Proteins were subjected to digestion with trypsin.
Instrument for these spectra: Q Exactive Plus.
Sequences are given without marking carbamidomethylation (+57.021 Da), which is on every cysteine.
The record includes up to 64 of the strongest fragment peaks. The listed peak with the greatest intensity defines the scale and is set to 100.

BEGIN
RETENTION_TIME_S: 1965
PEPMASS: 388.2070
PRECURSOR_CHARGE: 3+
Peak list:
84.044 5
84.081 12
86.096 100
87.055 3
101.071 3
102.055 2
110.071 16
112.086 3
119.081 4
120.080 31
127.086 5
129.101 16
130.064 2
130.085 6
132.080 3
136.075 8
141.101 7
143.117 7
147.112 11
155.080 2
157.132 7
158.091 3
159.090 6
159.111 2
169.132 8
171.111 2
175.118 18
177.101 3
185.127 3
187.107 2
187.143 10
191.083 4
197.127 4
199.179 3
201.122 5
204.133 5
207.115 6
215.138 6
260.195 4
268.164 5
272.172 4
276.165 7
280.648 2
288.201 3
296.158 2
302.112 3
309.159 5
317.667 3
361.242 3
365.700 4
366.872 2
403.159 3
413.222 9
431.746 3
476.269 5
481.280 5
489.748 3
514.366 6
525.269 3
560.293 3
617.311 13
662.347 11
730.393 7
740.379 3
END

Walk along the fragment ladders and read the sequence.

The precursor m/z of 388.2070 at charge 3+ translates to a neutral mass of 1161.599 Da.

From a start of water plus a proton (19.018), the y ions read from the C-terminal end:
y1 175.118: +156.100 = R
y2 276.165: +101.047 = T
y3 413.222: +137.057 = H
y4 560.293: +147.071 = F
y5 617.311: +57.018 = G
y6 730.393: +113.082 = L/I
The whole peptide (MH+) lies 432.21 above the last y ion, matching residues left unassigned

Sequence with mass gaps: (432.21 Da)LGFHTR. Read L as L or I.

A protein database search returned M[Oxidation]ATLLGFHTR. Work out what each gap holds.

M[Oxidation]ATL accounts for the 432.21 gap (calc. 432.204).
Peptide mass: 1161.596 Da (calculated).

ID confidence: confident, 99%
Matched peaks:
86.096  imm(L/I)
110.071  imm(H)
112.086  imm(R-NH3)
120.080  imm(F)
143.117  internal LG-CO
155.080  b(2)-CH4SO
158.091  y(1)-NH3
171.111  internal LG
175.118  y(1)
187.143  internal TL-CO
191.083  a(2)
197.127  internal TL-H2O
207.115  y(3) 2+
215.138  internal TL
276.165  y(2)
280.648  y(4) 2+
302.112  b(3)-H2O
309.159  y(5) 2+
365.700  y(6) 2+
366.872  precursor-CH4SO 3+
413.222  y(3)
560.293  y(4)
617.311  y(5)
730.393  y(6)